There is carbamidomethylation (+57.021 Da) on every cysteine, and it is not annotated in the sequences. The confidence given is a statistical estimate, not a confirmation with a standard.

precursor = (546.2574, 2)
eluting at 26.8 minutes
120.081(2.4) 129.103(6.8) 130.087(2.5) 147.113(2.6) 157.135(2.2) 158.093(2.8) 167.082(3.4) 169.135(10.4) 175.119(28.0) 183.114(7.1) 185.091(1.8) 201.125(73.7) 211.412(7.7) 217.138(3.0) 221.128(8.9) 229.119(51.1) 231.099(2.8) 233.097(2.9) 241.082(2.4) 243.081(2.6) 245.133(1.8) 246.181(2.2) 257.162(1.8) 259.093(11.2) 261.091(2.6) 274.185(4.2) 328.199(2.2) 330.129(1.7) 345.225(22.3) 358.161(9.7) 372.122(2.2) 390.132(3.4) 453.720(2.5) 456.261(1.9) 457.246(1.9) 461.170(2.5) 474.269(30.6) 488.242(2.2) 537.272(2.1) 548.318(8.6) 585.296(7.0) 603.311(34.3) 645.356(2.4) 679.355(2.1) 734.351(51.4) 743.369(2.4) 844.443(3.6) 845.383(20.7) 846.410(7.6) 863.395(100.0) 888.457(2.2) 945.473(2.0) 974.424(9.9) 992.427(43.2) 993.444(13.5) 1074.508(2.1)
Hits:
#1 VEEMEEAVR - 99%
PTMs: none | Formula: C44H74N12O18S | Monoisotopic mass: 1090.4965 Da | Precursor mass error: +3.5 ppm | Cleavages seen: 7 of 8 | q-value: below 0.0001 | Protein match: aspartate transaminase (BruAb1_0922, Q57DJ8) | Position in protein: 368-376 | Stretches of unproven order: V1-E2
Fragment annotation:
863.395,y7
201.125,a2
734.351,y6
229.119,b2
603.311,y5
474.269,y4
175.119,y1
345.225,y3
845.383,y7-H2O
259.093,EE internal
974.424,y8-H2O
358.161,b3
585.296,y5-H2O
274.185,y2
390.132,EEM internal
233.097,EM-CO internal
231.099,EE-CO internal
158.093,y1-NH3
243.081,EM-H2O internal
261.091,EM internal
461.170,MEEA internal
241.082,EE-H2O internal
372.122,EEM-H2O internal
328.199,y3-NH3
457.246,y4-NH3
456.261,y4-H2O
257.162,y2-NH3
330.129,EEA internal

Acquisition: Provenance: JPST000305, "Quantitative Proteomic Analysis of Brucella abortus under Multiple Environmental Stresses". The sample comes from Brucella abortus. Recorded for this sample: strain: 104-M; material: cells. The protease here was trypsin. The mass spectrometer was Q Exactive.